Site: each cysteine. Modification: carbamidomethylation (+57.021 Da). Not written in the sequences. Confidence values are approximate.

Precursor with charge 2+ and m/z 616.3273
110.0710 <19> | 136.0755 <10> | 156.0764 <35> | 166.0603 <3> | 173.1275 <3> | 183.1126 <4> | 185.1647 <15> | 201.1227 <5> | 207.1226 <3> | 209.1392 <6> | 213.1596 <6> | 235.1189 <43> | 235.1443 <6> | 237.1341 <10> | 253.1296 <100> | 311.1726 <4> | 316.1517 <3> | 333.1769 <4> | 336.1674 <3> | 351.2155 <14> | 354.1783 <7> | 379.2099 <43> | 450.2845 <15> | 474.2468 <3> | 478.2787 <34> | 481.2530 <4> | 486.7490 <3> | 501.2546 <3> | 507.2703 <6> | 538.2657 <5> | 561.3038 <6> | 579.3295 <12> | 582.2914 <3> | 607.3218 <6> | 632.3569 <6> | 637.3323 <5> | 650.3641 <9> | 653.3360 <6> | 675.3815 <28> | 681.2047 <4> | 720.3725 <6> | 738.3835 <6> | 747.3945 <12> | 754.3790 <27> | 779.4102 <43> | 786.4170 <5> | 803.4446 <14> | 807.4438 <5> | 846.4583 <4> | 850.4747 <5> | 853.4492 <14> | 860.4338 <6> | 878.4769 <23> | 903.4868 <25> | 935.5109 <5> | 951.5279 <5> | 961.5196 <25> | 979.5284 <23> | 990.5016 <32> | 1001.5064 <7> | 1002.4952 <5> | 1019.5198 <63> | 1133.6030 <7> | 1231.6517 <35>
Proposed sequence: AGIHVTAEVTPH
Match confidence: very high, 99%
Modifications: none | Elemental formula: C54H86N16O17 | Theoretical neutral mass: 1230.6357 Da | Mass error: +3.5 ppm | Share of listed intensity explained: 68% | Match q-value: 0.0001 | Species: Staphylococcus aureus | Stretches of unproven order: A1-I3
Annotation:
110.0710 <19> (immonium H) | 136.0755 <10> (?) | 156.0764 <35> (y1) | 166.0603 <3> (?) | 173.1275 <3> (VT-CO internal) | 183.1126 <4> (VT-H2O internal) | 185.1647 <15> (?) | 201.1227 <5> (VT internal) | 207.1226 <3> (?) | 209.1392 <6> (HV-CO internal) | 213.1596 <6> (?) | 235.1189 <43> (y2-H2O) | 235.1443 <6> (?) | 237.1341 <10> (HV internal) | 253.1296 <100> (y2) | 311.1726 <4> (?) | 316.1517 <3> (?) | 333.1769 <4> (?) | 336.1674 <3> (y3-H2O) | 351.2155 <14> (a4) | 354.1783 <7> (y3) | 379.2099 <43> (b4) | 450.2845 <15> (a5) | 474.2468 <3> (?) | 478.2787 <34> (b5) | 481.2530 <4> (b10-H2O++) | 486.7490 <3> (y9-H2O++) | 501.2546 <3> (?) | 507.2703 <6> (?) | 538.2657 <5> (?) | 561.3038 <6> (?) | 579.3295 <12> (b6) | 582.2914 <3> (y5) | 607.3218 <6> (parent-H2O++) | 632.3569 <6> (b7-H2O) | 637.3323 <5> (?) | 650.3641 <9> (b7) | 653.3360 <6> (y6) | 675.3815 <28> (?) | 681.2047 <4> (?) | 720.3725 <6> (?) | 738.3835 <6> (?) | 747.3945 <12> (?) | 754.3790 <27> (y7) | 779.4102 <43> (b8) | 786.4170 <5> (?) | 803.4446 <14> (?) | 807.4438 <5> (?) | 846.4583 <4> (?) | 850.4747 <5> (?) | 853.4492 <14> (y8) | 860.4338 <6> (?) | 878.4769 <23> (b9) | 903.4868 <25> (?) | 935.5109 <5> (?) | 951.5279 <5> (a10) | 961.5196 <25> (b10-H2O) | 979.5284 <23> (b10) | 990.5016 <32> (y9) | 1001.5064 <7> (?) | 1002.4952 <5> (?) | 1019.5198 <63> (?) | 1133.6030 <7> (?) | 1231.6517 <35> (parent)

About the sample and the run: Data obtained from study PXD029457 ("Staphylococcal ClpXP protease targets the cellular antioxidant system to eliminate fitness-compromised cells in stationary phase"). This sample is of Staphylococcus aureus origin. 100 µg protein reduced (DTT), alkylated (iodoacetamide), trypsin digested, C18 cleaned; 500 ng on 50 cm PepMap C18 nanoLC, 155 min gradient; Orbitrap Fusion Lumos DDA, HCD, MS1 120k, MS2 30k. Proteolysis: trypsin. Instrument of acquisition: Orbitrap Fusion Lumos.